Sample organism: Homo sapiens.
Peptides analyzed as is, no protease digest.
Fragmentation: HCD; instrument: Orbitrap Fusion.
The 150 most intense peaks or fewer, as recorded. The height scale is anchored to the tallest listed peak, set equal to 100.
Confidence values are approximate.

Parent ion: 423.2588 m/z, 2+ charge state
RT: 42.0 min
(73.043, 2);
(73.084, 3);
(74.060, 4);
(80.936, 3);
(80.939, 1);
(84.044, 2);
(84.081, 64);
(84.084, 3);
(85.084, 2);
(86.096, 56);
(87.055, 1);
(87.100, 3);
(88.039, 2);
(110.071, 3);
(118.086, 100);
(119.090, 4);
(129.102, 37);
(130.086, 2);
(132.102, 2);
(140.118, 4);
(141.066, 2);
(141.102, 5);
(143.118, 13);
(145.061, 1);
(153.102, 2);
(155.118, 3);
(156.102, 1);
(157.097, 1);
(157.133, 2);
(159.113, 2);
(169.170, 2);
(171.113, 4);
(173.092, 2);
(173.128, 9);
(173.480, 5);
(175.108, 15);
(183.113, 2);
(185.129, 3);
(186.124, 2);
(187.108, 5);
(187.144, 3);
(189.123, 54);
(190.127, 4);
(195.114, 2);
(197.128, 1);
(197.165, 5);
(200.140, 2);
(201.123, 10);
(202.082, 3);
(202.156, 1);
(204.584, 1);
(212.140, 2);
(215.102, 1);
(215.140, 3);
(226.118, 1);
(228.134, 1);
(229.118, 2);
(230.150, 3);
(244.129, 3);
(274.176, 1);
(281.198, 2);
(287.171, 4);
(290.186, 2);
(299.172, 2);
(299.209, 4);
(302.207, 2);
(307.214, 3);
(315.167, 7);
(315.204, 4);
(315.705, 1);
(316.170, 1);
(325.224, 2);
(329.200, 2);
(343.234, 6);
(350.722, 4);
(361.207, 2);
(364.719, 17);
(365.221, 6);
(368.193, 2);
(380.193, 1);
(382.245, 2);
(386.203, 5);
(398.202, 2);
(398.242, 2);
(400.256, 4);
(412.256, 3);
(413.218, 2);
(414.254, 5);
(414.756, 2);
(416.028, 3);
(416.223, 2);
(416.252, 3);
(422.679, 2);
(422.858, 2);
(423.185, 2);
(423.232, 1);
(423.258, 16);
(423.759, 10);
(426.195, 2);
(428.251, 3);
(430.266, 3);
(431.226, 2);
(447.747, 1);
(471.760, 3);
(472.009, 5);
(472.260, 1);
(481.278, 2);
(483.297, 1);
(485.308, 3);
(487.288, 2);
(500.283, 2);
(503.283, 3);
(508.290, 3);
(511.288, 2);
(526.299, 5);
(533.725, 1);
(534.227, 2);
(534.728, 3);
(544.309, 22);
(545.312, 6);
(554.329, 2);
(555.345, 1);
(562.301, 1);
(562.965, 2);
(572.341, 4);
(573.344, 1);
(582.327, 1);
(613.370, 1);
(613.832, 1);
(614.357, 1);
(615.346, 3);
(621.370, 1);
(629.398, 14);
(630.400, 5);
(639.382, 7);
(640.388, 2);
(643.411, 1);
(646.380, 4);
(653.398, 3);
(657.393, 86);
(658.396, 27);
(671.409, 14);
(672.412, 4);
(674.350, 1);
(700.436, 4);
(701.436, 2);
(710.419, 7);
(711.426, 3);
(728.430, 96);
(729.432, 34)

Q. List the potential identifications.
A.
* KLTAASVGV: 90%

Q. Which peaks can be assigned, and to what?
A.
m/z 118.086: y1
m/z 175.108: y2
m/z 274.176: y3
m/z 361.207: y4
m/z 503.283: y6
m/z 343.234: b3
m/z 485.308: b5
m/z 572.341: b6
m/z 671.409: b7
m/z 728.430: b8
m/z 364.719: b8^2
m/z 157.097: y2-H2O
m/z 325.224: b3-H2O
m/z 554.329: b6-H2O
m/z 653.398: b7-H2O
m/z 710.419: b8-H2O
m/z 643.411: a7
m/z 700.436: a8
m/z 414.254: p-H2O^2
m/z 423.258: p^2
m/z 226.118: TAA-H2O internal
m/z 244.129: TAA internal
m/z 315.167: ASVG internal
m/z 74.060: imm. T
m/z 84.081: imm. K-NH3
m/z 86.096: imm. L/I
m/z 85.084: imm. K-NH3 13C
m/z 87.100: imm. L/I 13C
m/z 119.090: y1 13C
m/z 316.170: ASVG internal 13C
m/z 365.221: b8^2 13C
m/z 414.756: p-H2O^2 13C
m/z 423.759: p^2 13C
m/z 573.344: b6 13C
m/z 672.412: b7 13C
m/z 701.436: a8 13C
m/z 711.426: b8-H2O 13C
m/z 729.432: b8 13C
Probably mixed in: LSSKQLAV (2+), giving y2 189.123, b2 201.123, y3 302.207, b4 416.252, y4 430.266, b5 544.309, b6 657.393